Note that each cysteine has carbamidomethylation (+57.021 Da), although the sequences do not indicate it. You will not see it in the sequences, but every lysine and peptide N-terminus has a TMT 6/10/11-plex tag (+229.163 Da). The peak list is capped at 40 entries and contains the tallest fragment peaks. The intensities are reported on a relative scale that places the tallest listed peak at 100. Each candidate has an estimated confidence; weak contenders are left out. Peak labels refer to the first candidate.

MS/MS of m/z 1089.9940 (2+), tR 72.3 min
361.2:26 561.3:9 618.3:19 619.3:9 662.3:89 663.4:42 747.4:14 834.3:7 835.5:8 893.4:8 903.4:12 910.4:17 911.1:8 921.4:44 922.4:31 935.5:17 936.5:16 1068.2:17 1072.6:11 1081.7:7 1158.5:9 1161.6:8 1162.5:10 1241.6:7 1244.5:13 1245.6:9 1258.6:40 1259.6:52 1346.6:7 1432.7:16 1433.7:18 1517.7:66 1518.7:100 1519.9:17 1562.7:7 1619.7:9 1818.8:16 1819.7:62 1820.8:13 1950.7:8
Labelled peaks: 561.3 y5, 662.3 y6, 935.5 y9, 1161.6 y11, 1258.6 y12, 1432.7 y14, 1818.8 y17, 910.4 y17(2+), 361.2 b1, 618.3 b3, 747.4 b4, 834.3 b5, 921.4 b6, 1244.5 b9, 1517.7 b12, 1241.6 y12-NH3, 903.4 b6-H2O, 893.4 a6, 619.3 b3 isotope, 663.4 y6 isotope, 922.4 b6 isotope, 1245.6 b9 isotope
Assignment: MPCESSPPESADTPTSTR
Estimated probability: 0.99
Chemical formula: C85[13C]4H144N23[15N]O35S2
Calculated mass: 2177.9772 Da
Precursor mass error: -1.7 ppm
Share of listed intensity explained: 58%
Cleavages seen: 9 of 17
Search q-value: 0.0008
Source protein: Proliferation marker protein Ki-67 (MKI67, P46013)
Protein positions: 1371-1388
Species: Homo sapiens
Measured neutral mass: 2177.973 Da
Residues the ladder does not order: P2-C3, P8-E9, S10-D12, P14-R18

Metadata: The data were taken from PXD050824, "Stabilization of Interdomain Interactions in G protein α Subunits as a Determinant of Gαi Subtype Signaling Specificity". Organism: Homo sapiens. Digest: trypsin. Peptides were fragmented with CID and the spectra were recorded on Orbitrap Fusion. Low-resolution MS/MS; allow 0.5 m/z on fragment masses.